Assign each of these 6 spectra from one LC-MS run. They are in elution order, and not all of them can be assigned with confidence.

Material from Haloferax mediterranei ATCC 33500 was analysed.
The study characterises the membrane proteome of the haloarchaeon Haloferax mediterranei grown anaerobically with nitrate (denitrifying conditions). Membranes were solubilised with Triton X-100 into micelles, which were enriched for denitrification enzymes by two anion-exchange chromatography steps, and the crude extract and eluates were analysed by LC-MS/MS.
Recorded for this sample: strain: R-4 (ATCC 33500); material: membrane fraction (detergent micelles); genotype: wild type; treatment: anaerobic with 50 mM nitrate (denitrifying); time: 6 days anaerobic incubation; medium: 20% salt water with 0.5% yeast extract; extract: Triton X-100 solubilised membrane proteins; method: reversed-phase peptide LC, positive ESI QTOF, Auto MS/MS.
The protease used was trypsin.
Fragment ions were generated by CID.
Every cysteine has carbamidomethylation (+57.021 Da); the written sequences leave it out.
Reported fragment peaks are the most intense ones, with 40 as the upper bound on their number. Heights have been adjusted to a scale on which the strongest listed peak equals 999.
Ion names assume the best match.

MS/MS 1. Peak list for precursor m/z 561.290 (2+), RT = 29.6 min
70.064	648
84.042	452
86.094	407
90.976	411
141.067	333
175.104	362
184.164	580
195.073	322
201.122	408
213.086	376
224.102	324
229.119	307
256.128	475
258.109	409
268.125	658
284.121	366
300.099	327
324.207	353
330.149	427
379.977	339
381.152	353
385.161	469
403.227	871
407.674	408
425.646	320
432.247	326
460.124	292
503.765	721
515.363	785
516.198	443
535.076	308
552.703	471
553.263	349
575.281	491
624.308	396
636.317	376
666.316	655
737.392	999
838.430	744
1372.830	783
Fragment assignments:
y5: 624.31
y6 +L: 737.39
y7 +T: 838.43
y9²⁺ +PA: 503.77
b2 +DP: 213.09
b3 +A: 284.12
b2-H2O: 195.07
a3: 256.13
internal NEH: 381.15
P immonium: 70.06
E-H2O immonium: 84.04
L/I immonium: 86.09
Interpretation: DPATLNEHPK
Assignment confidence: strong, 90%
Mods: none; Formula: C48H76N14O17; Bonds covered: 5 of 9; Organism: Haloferax mediterranei; Peptide ends: one end was not made by the enzyme

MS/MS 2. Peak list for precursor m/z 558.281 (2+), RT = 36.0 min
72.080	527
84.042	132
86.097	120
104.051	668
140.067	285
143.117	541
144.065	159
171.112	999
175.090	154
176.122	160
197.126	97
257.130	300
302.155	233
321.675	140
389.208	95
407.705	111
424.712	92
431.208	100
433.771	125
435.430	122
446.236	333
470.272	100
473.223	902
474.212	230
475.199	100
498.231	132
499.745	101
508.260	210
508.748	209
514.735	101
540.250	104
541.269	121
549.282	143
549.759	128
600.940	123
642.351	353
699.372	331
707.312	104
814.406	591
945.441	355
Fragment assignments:
y3 +VDR: 389.21
y4 +G: 446.24
y6 +PV: 642.35
y7 +G: 699.37
y8 +N(+0.98): 814.41
y8²⁺: 407.71
y9 +M: 945.44
y9²⁺: 473.22
y10²⁺ +A: 508.75
b2 +VA: 171.11
b3 +M: 302.16
y10-H2O²⁺: 499.75
a2: 143.12
precursor-H2O²⁺: 549.28
precursor-NH3²⁺: 549.76
internal PV: 197.13
V immonium: 72.08
M immonium: 104.05
Interpretation: VAMN(+0.98)GPVGVDR
Assignment confidence: very strong, 99%
Mods: deamidation on N4; Formula: C46H78N14O16S; Bonds covered: 7 of 10; Organism: Haloferax mediterranei

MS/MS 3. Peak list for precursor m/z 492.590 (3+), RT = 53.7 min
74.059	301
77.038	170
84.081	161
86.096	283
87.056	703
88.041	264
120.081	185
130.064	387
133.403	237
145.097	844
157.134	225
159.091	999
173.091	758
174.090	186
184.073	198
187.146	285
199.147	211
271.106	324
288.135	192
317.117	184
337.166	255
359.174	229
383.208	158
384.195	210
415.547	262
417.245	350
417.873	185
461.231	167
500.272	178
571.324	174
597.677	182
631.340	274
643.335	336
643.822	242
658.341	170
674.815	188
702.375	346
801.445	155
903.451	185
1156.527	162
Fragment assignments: -
Interpretation: unidentified

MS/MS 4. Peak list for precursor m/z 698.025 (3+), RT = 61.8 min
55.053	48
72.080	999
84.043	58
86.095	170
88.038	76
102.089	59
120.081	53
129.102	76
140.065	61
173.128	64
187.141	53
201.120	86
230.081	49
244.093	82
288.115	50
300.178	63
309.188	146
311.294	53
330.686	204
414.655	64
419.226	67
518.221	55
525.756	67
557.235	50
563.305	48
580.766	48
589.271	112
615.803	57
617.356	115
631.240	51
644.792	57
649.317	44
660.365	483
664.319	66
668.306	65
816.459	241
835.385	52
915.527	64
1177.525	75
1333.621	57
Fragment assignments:
y5: 563.31
y6 +P: 660.37
y6²⁺: 330.69
y8 +GV: 816.46
y9 +V: 915.53
b2 +LS: 201.12
b4 +AF: 419.23
b6 +ET: 649.32
b8 +GE: 835.39
b11 +VDQ: 1177.53
b13 +VG: 1333.62
y1-H2O: 129.10
a2: 173.13
internal DQ: 244.09
internal ETG: 288.12
V immonium: 72.08
E-H2O immonium: 84.04
L/I immonium: 86.10
D immonium: 88.04
F immonium: 120.08
Interpretation: LSAFETGEVDQVGVPSSK(+43.01)AK
Assignment confidence: weak, 40%

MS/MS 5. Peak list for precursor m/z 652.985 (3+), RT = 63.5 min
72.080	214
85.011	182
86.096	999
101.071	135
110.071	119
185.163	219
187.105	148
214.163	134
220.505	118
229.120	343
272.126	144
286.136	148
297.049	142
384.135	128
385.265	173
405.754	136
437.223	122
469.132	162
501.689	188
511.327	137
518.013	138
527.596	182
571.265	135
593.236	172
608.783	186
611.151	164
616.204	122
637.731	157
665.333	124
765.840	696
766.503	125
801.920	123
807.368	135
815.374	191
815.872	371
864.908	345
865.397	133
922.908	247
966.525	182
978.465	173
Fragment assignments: -
Interpretation: not identified

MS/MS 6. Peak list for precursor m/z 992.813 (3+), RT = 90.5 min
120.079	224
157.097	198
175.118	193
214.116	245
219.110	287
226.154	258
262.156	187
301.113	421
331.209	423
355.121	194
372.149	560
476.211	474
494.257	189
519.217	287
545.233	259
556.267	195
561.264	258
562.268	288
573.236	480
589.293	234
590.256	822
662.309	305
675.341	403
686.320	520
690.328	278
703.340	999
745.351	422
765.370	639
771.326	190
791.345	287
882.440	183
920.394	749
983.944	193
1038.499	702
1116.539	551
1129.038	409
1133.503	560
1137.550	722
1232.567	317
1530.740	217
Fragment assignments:
y1 +R: 175.12
y3 +VG: 331.21
y5 +DD: 561.26
y6 +T: 662.31
y7 +E: 791.35
y8 +E: 920.39
y10 +NV: 1133.50
y11 +V: 1232.57
y14²⁺ +PSL: 765.37
y18²⁺: 1038.50
y20²⁺ +PT: 1137.55
b3 +NAD: 301.11
b4 +A: 372.15
b5 +F: 519.22
b6 +A: 590.26
b7 +I: 703.34
y20-NH3²⁺: 1129.04
b4-NH3: 355.12
b6-NH3: 573.24
b7-NH3: 686.32
a7: 675.34
internal VG: 157.10
internal VN: 214.12
internal AF: 219.11
internal PTPK(+43.01)YD: 745.35
F immonium: 120.08
Interpretation: NADAFAIPTPK(+43.01)YDPSLVNVEETDDVGR
Assignment confidence: strong, 85%
Mods: carbamylation on K11; Formula: C129H198N34O47; Bonds covered: 15 of 26; Organism: Haloferax mediterranei